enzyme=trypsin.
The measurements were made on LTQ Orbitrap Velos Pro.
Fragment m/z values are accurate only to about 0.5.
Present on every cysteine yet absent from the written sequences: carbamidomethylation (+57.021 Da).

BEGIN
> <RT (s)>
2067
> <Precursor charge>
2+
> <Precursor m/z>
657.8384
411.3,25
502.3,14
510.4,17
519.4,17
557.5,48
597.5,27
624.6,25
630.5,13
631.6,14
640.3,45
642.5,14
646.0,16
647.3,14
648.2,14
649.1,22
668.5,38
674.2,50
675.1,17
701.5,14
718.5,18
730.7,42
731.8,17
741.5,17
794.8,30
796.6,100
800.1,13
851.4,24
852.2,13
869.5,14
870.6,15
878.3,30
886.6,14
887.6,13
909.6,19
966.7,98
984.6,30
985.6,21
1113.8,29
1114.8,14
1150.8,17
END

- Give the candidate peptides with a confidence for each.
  {"SNFGLQASVYTK": "confident"}

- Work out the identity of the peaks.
  y3 = 411.3 | b5-NH3 = 502.3 | y4 = 510.4 | b5 = 519.4 | y10 2+ = 557.5 | y5 = 597.5 | b6-NH3 = 630.5 | precursor-H2O 2+ = 649.1 | y6 = 668.5 | b7-NH3 = 701.5 | b7 = 718.5 | y7 = 796.6 | b9-H2O = 886.6 | y8 = 909.6 | y9 = 966.7 | y10 = 1113.8 | y10 isotope = 1114.8

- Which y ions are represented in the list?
  y3, y4, y5, y6, y7, y8, y9 and y10.

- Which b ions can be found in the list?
  b5 and b7.

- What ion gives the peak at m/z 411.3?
  m/z 411.3 is assigned as y3, that is, the last 3 residues (YTK), charge 1+.